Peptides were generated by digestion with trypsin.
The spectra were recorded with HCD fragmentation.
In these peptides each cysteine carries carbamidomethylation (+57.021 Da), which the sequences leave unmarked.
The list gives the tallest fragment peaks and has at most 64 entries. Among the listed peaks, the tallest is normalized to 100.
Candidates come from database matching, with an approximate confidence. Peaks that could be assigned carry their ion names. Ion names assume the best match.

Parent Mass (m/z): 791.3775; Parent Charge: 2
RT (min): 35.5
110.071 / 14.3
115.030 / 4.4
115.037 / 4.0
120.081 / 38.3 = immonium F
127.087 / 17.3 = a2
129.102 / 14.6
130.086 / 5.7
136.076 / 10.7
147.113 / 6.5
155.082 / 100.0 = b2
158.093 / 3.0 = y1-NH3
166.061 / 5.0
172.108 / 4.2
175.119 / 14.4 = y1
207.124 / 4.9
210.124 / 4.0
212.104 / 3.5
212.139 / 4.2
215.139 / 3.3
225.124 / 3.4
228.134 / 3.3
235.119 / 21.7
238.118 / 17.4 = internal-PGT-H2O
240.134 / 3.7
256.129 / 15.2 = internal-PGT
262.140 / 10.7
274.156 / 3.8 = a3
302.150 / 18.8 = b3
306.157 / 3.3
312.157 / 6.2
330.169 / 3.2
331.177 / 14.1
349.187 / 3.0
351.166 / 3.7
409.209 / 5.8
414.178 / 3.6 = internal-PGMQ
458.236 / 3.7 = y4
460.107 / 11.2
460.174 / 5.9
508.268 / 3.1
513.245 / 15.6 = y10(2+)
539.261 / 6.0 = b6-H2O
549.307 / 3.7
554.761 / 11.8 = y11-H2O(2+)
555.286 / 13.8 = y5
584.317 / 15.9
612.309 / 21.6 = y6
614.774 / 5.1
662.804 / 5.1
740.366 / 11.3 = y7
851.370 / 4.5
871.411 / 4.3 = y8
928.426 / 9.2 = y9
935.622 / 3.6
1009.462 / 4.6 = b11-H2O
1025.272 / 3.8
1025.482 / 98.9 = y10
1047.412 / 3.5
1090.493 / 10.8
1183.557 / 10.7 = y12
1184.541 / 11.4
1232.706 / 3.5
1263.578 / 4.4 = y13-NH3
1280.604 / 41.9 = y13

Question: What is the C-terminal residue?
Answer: Arginine (R).

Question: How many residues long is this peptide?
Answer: 16 residues long.

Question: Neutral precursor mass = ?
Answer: 1580.740 Da = 2 × (m/z − 1.00728).

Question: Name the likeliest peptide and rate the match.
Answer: PGFPGTPGMQGPPGER
Certainty: 99%
Not ruled out: nothing close

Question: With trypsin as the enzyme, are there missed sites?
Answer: There are none.

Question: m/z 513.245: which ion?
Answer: m/z 513.245 is identified as y10(2+), representing the last 10 residues (PGMQGPPGER), charge 2+.

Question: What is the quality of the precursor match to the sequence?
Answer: Since the calculated m/z is 791.3776, the error works out to -0.1 ppm.

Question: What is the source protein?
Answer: Collagen alpha-1(XII) chain (COL12A1, Q99715), residues 2965 to 2980.